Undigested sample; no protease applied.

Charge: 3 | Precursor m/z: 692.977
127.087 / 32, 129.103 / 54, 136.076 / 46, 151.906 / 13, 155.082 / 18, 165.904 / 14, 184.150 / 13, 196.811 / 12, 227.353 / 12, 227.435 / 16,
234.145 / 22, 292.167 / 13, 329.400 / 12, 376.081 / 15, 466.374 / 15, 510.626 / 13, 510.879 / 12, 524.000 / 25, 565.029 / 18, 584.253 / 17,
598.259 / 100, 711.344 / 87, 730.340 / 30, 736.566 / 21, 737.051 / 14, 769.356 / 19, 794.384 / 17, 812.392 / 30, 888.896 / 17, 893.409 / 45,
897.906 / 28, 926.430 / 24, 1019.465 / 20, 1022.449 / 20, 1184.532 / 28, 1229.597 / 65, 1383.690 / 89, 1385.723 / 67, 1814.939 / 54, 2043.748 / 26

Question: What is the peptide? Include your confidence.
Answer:
- RNPDDITNEEYGEFYKS: 99%

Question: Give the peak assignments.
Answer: 136.076 imm. Y, 234.145 y2, 584.253 b10-NH3²⁺, 598.259 b5, 711.344 b6, 730.340 y6, 794.384 b7-H2O, 812.392 b7, 893.409 y7, 926.430 b8, 1022.449 y8, 1184.532 b10

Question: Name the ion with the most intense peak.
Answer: m/z 598.259: b5, the first 5 residues (RNPDD), charge 1+.

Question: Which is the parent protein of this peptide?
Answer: Heat shock protein HSP 90-alpha (HSP90AA1, P07900), residues 299 to 315.

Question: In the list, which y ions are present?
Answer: y2, y6, y7 and y8.

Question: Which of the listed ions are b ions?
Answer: b5, b6, b7, b8 and b10.